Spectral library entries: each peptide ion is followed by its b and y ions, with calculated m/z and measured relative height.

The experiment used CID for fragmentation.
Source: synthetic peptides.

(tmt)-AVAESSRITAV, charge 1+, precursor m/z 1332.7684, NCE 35
400.276=0.14 b2
471.313=0.22 b3
559.356=0.05 y5
600.355=0.44 b4
646.388=0.09 y6
687.387=0.22 b5
733.420=1.00 y7
774.419=0.18 b6
862.463=0.07 y8
930.521=0.76 b7
933.500=0.11 y9
1032.568=0.09 y10
1043.605=0.13 b8
1144.652=0.18 b9
1215.689=0.75 b10

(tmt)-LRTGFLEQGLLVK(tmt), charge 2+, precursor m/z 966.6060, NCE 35
376.276=0.94 y1
475.344=0.22 y2
499.355=0.11 b2
508.321=0.06 y7 2+
564.863=0.06 y8 2+
588.428=0.50 y3
616.353=0.22 b9 2+
657.424=0.22 b4
666.908=0.11 y10 2+
672.896=0.28 b10 2+
701.512=0.11 y4
729.438=0.44 b11 2+
758.534=0.28 y5
778.972=0.61 b12 2+
795.482=0.17 y12 2+
804.493=1.00 b5
886.592=0.50 y6
917.577=0.56 b6
1015.635=0.11 y7
1046.620=0.50 b7
1128.719=0.17 y8
1174.678=0.11 b8
1231.700=0.11 b9
1275.787=0.06 y9
1344.784=0.17 b10
1433.857=0.06 y11
1457.868=0.39 b11
1556.936=0.67 b12

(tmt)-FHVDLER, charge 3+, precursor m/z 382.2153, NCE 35
175.119=0.08 y1
257.652=0.37 b2 2+
304.162=0.06 y2
307.187=0.17 b3 2+
316.174=0.20 y5 2+
364.700=0.43 b4 2+
377.239=0.03 b1
417.246=0.41 y3
421.242=0.05 b5 2+
485.763=0.08 b6 2+
514.298=1.00 b2
532.273=0.98 y4
613.366=0.02 b3
631.341=0.23 y5

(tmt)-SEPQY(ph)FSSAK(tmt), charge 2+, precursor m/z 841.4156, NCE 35
317.202=0.11 b1
376.276=0.16 y1
446.245=0.61 b2
447.313=0.12 y2
534.345=0.08 y3
618.797=0.08 y8 2+
621.377=0.13 y4
671.356=0.06 b4
768.445=0.21 y5
914.386=0.06 b5
1011.475=0.07 y6
1061.454=0.08 b6
1139.534=0.01 y7
1148.486=0.03 b7
1235.518=0.08 b8
1236.586=1.00 y8
1306.555=0.05 b9
1365.629=0.02 y9

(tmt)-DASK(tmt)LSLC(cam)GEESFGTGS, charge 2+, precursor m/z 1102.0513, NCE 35
345.197=0.16 b1
416.234=0.04 b2
468.209=0.02 y5
503.266=0.03 b3
555.241=0.04 y6
667.381=0.18 b8 2+
684.284=0.02 y7
695.892=0.15 b9 2+
760.413=0.54 b10 2+
813.326=0.01 y8
824.934=0.82 b11 2+
850.922=0.08 y14 2+
860.524=0.29 b4
868.451=0.80 b12 2+
870.348=0.04 y9
929.956=0.03 y16 2+
941.985=0.71 b13 2+
970.495=1.00 b14 2+
973.608=0.38 b5
1021.019=0.84 b15 2+
1030.378=0.08 y10
1049.530=0.73 b16 2+
1060.640=0.25 b6
1143.462=0.04 y11
1173.724=0.31 b7
1230.494=0.04 y12
1333.755=0.16 b8
1343.578=0.02 y13
1390.776=0.07 b9
1519.819=0.20 b10
1648.862=0.14 b11
1700.836=0.03 y14
1735.894=0.07 b12
1787.868=0.04 y15
1858.905=0.18 y16
1882.962=0.02 b13
1939.984=0.01 b14

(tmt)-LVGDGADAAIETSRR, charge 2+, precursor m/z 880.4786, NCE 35
343.254=0.07 b1
442.323=0.07 b2
452.254=0.02 y8 2+
499.344=0.03 b3
519.300=0.05 y4
545.286=0.01 y10 2+
573.797=0.13 y11 2+
614.371=1.00 b4
631.310=0.01 y12 2+
648.342=0.01 y5
659.821=0.01 y13 2+
671.393=0.02 b5
709.355=0.02 y14 2+
742.430=0.04 b6
761.426=0.03 y6
793.423=0.19 b14 2+
832.464=0.09 y7
857.457=0.54 b7
903.501=0.35 y8
928.494=0.02 b8
999.531=0.03 b9
1018.528=0.01 y9
1112.615=0.02 b10
1146.586=0.58 y11
1241.657=0.06 b11
1261.613=0.01 y12
1318.635=0.01 y13
1585.838=0.14 b14

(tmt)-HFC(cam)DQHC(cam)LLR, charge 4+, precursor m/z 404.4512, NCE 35
175.119=0.11 y1
184.118=0.03 b1 2+
257.652=0.02 b2 2+
276.150=0.04 y6 3+
281.163=0.08 y4 2+
288.203=0.11 y2
337.668=0.09 b3 2+
349.692=0.16 y5 2+
352.162=0.12 b6 3+
367.229=0.24 b1
367.836=0.05 y8 3+
395.181=1.00 b4 2+
413.721=0.07 y6 2+
416.859=0.19 y9 3+
443.201=0.03 b8 3+
459.210=0.10 b5 2+
471.235=0.08 y7 2+
514.298=0.11 b2
527.740=0.11 b6 2+
551.250=0.14 y8 2+
561.318=0.35 y4
607.755=0.01 b7 2+
624.784=0.07 y9 2+
698.377=0.01 y5
789.355=0.01 b4
917.414=0.02 b5

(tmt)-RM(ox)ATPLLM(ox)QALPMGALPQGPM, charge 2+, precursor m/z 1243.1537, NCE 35
529.244=0.92 y5
642.328=0.17 y6
687.875=0.08 b10 2+
705.392=0.17 b4
858.464=0.17 b13 2+
886.975=0.08 b14 2+
915.528=0.17 b6
922.493=0.17 b15 2+
979.035=0.33 b16 2+
998.480=1.00 y10
1027.562=0.08 b17 2+
1028.612=0.25 b7
1091.591=0.42 b18 2+
1111.564=0.75 y11
1120.102=0.33 b19 2+
1168.628=0.25 b20 2+
1175.648=0.17 b8
1310.660=0.17 y13
1374.744=0.08 b10
1487.828=0.58 b11
1715.921=0.08 b13
1780.916=0.17 y17
1957.063=0.50 b16

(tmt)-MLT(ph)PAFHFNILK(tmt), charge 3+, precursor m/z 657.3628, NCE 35
361.211=0.05 b1
376.276=0.50 y1
432.281=0.04 y5 2+
474.295=0.07 b2
489.360=1.00 y2
500.811=0.34 y6 2+
554.267=0.58 b7 2+
574.345=0.23 y7 2+
602.444=0.38 y3
609.863=0.09 y8 2+
627.801=0.25 b8 2+
684.822=0.37 b9 2+
716.487=0.89 y4
741.364=0.49 b10 2+
748.897=0.06 y10 2+
752.362=0.01 b4
797.906=0.08 b11 2+
805.439=0.03 y11 2+
823.399=0.16 b5
863.555=0.73 y5
970.467=0.24 b6
1000.614=0.07 y6
1107.526=0.02 b7
1147.682=0.01 y7

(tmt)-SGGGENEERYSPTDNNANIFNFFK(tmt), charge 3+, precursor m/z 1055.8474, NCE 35
374.224=0.04 b2
376.276=0.12 y1
523.344=0.11 y2
573.273=0.04 b9 2+
615.348=0.01 y8 2+
617.309=0.05 b5
654.805=0.02 b10 2+
670.413=0.09 y3
672.369=0.01 y9 2+
698.321=0.08 b11 2+
729.391=0.03 y10 2+
731.352=0.04 b6
746.847=0.03 b12 2+
784.456=0.13 y4
797.371=0.07 b13 2+
837.428=0.06 y12 2+
854.884=1.00 b14 2+
860.395=0.15 b7
885.954=0.05 y13 2+
911.906=0.14 b15 2+
931.524=0.23 y5
968.927=0.10 b16 2+
989.437=0.16 b8
1004.446=0.18 b17 2+
1011.002=0.05 y15 2+
1044.608=0.22 y6
1061.467=0.12 b18 2+
1089.052=0.21 y16 2+
1118.009=0.23 b19 2+
1145.538=0.06 b9
1153.574=0.24 y17 2+
1158.651=0.07 y7
1191.543=0.12 b20 2+
1218.095=0.03 y18 2+
1229.688=0.08 y8
1248.565=0.11 b21 2+
1275.117=0.09 y19 2+
1322.099=0.10 b22 2+
1343.731=0.05 y9
1395.634=0.11 b11
1396.659=0.16 y22 2+
1425.170=0.02 y23 2+
1457.774=0.53 y10
1572.801=0.01 y11
1708.761=0.07 b14
1770.901=0.01 y13
1857.933=0.02 y14

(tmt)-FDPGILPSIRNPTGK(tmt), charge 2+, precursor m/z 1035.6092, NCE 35
492.266=0.16 b2
599.859=0.01 y9 2+
631.398=0.02 y4
646.340=0.01 b4
745.441=0.02 y5
759.424=0.03 b5
789.980=1.00 y13 2+
872.508=0.03 b6
901.542=0.02 y6
1198.711=0.09 y9
1311.795=0.04 y10
1424.879=0.02 y11
1578.953=0.20 y13

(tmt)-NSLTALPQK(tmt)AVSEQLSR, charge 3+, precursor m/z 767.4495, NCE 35
262.151=0.02 y2
316.672=0.03 y5 2+
344.213=0.12 b1
375.235=0.02 y3
431.245=0.15 b2
503.294=0.25 y4
544.329=0.18 b3
623.869=0.12 y9 2+
632.336=0.06 y5
645.377=0.20 b4
687.899=0.02 y10 2+
706.437=0.24 b9 2+
716.414=0.61 b5
719.368=0.28 y6
736.425=1.00 y11 2+
741.956=0.24 b10 2+
791.490=0.32 b11 2+
792.967=0.29 y12 2+
818.437=0.15 y7
828.486=0.18 y13 2+
829.498=0.73 b6
835.006=0.09 b12 2+
879.010=0.34 y14 2+
889.474=0.21 y8
899.527=0.45 b13 2+
926.551=0.03 b7
935.552=0.21 y15 2+
963.557=0.39 b14 2+
979.068=0.39 y16 2+
1020.099=0.08 b15 2+
1054.609=0.16 b8
1063.615=0.43 b16 2+
1246.732=0.04 y9
1374.790=0.02 y10
1411.867=0.01 b9
1471.843=0.20 y11
1584.927=0.02 y12
1655.964=0.01 y13